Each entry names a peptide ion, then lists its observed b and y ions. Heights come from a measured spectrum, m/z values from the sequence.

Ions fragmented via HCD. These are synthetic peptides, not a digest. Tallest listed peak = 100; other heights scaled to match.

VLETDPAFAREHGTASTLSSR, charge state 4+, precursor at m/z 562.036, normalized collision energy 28
- 213.16;39 = b2
- 342.20;4 = b3
- 349.18;7 = y3
- 462.27;4 = y4
- 508.76;1 = y10^2
- 558.28;5 = b5
- 563.29;100 = y16^3
- 601.63;18 = y17^3
- 635.31;32 = y18^3
- 650.35;14 = y6
- 651.33;8 = y12^2
- 678.33;95 = y19^3
- 686.85;15 = y13^2
- 716.02;37 = y20^3
- 721.38;10 = y7
- 760.38;19 = y14^2
- 795.90;13 = y15^2
- 822.43;5 = y8
- 844.43;79 = y16^2
- 879.45;12 = y9
- 901.94;19 = y17^2
- 952.47;15 = y18^2
- 1016.99;2 = y19^2

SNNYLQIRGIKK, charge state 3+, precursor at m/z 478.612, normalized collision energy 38
- 147.11;100 = y1
- 202.08;96 = b2
- 275.21;38 = y2
- 301.21;9 = y5^2
- 316.13;12 = b3
- 357.75;11 = y6^2
- 421.78;40 = y7^2
- 445.31;10 = y4
- 478.32;29 = y8^2
- 559.86;16 = y9^2
- 601.41;24 = y5
- 616.88;9 = y10^2
- 714.50;65 = y6
- 842.56;91 = y7
- 955.64;70 = y8

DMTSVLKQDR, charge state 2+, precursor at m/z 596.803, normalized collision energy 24
- 175.12;34 = y1
- 247.07;30 = b2
- 290.15;6 = y2
- 348.12;22 = b3
- 379.73;3 = y6^2
- 418.20;26 = y3
- 423.25;30 = y7^2
- 435.15;8 = b4
- 473.77;100 = y8^2
- 534.22;17 = b5
- 539.29;79 = y9^2
- 546.30;50 = y4
- 647.31;11 = b6
- 659.38;95 = y5
- 758.45;31 = y6
- 845.48;50 = y7
- 903.46;2 = b8
- 946.53;49 = y8
- 1018.49;27 = b9

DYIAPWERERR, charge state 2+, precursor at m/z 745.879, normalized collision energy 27
- 175.12;77 = y1
- 279.10;3 = b2
- 331.22;11 = y2
- 392.18;4 = b3
- 460.26;2 = y3
- 463.22;2 = b4
- 514.77;3 = y7^2
- 550.29;4 = y8^2
- 606.83;1 = y9^2
- 616.36;4 = y4
- 658.82;10 = b10^2
- 688.37;100 = y10^2
- 1031.49;2 = b8
- 1160.54;9 = b9
- 1316.64;21 = b10